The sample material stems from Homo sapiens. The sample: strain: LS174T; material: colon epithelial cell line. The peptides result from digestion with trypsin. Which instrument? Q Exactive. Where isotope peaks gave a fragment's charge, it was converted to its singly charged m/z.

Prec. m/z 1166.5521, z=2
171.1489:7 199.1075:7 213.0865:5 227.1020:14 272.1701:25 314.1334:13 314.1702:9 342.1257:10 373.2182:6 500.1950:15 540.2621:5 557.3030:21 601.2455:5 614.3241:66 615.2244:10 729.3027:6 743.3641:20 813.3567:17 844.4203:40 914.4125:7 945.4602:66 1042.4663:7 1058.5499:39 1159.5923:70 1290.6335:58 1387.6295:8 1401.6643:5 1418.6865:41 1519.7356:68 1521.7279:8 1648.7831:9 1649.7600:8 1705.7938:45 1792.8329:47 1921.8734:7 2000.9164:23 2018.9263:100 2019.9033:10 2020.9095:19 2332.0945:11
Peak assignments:
272.1701 → y2 +PR
373.2182 → y3 +T
557.3030 → y5 +PS
614.3241 → y6 +G
743.3641 → y7 +E
844.4203 → y8 +T
945.4602 → y9 +T
1058.5499 → y10 +L
1159.5923 → y11 +T
1290.6335 → y12 +M
1418.6865 → y13 +Q
1519.7356 → y14 +T
1648.7831 → y15 +E
1705.7938 → y16 +G
1792.8329 → y17 +S
1921.8734 → y18 +E
2018.9263 → y19 +P
314.1702 → b3 +VVD
540.2621 → b5 +PE
813.3567 → b8 +SGE
914.4125 → b9 +T
1042.4663 → b10 +Q
1387.6295 → b13 +MTL
1401.6643 → y13-NH3
2000.9164 → y19-H2O
171.1489 → a2
2332.0945 → precursor
199.1075 → internal-TP
213.0865 → internal-DP
227.1020 → internal-PE
314.1334 → internal-PES
342.1257 → internal-DPE
500.1950 → internal-PESGE
601.2455 → internal-PESGET
Top candidate: VVDPESGETQMTLTTEGPSTPR (confidence 99%)
Mods: none | Formula: C96H158N26O39S | Precursor error: -0.2 ppm | Explained intensity: 94% | Bonds covered: 17 of 21 | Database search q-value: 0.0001 | Source protein: Serine/threonine-protein kinase/endoribonuclease IRE2 (ERN2, Q76MJ5) | Protein positions: 135-156